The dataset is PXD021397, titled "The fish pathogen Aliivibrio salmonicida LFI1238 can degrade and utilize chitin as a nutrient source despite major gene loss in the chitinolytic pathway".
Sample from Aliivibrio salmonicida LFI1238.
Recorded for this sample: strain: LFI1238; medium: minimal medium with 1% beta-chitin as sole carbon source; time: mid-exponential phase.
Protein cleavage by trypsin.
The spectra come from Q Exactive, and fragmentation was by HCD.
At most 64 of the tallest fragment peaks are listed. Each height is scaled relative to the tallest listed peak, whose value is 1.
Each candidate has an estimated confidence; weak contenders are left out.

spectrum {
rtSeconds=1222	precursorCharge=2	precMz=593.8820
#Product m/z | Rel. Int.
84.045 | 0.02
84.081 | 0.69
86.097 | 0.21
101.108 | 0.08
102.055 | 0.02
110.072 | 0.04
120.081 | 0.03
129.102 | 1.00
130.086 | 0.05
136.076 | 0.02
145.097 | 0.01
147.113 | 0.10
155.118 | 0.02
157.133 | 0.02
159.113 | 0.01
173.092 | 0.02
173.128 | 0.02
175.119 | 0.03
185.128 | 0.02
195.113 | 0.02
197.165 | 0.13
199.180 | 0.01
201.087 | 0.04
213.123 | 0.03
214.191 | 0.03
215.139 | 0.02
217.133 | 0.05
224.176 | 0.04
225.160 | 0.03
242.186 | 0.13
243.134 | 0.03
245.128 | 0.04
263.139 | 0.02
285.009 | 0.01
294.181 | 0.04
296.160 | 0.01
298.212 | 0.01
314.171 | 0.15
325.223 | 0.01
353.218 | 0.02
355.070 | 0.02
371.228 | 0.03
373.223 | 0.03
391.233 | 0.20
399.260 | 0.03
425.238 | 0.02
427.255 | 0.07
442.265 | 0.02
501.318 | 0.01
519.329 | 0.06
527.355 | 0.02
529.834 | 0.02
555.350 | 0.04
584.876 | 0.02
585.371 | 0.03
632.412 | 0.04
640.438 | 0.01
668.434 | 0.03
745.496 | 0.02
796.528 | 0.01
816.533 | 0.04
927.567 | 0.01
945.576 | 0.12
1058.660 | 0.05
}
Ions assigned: 84.05 imm E-H2O | 84.08 imm K-NH3 | 86.10 imm L/I | 101.11 a1 | 102.06 imm E | 120.08 imm F | 129.10 y1-H2O | 130.09 y1-NH3 | 147.11 y1 | 214.19 a2 | 224.18 b2-H2O | 225.16 b2-NH3 | 242.19 b2 | 294.18 y2 | 296.16 int IEA-H2O | 298.21 int AII | 314.17 int IEA | 353.22 b3-H2O | 371.23 b3 | 373.22 y3-H2O | 391.23 y3 | 425.24 b4-NH3 | 427.26 int IEAI | 442.27 b4 | 501.32 y4-H2O | 519.33 y4 | 527.36 a5 | 529.83 y9++ | 555.35 b5 | 584.88 precursor-H2O++ | 585.37 precursor-NH3++ | 632.41 y5 | 640.44 a6 | 668.43 b6 | 745.50 y6 | 796.53 b7 | 816.53 y7 | 927.57 y8-H2O | 945.58 y8 | 1058.66 y9
Suggested sequence: KIEAIIKPFK
Assignment confidence: very strong
PTMs: none
Chemical formula: C58H99N13O13
Calculated mass: 1185.7485 Da
Cleavages seen: 9 of 9
Protein's organism: Aliivibrio salmonicida
Order not fixed by the main ion series: none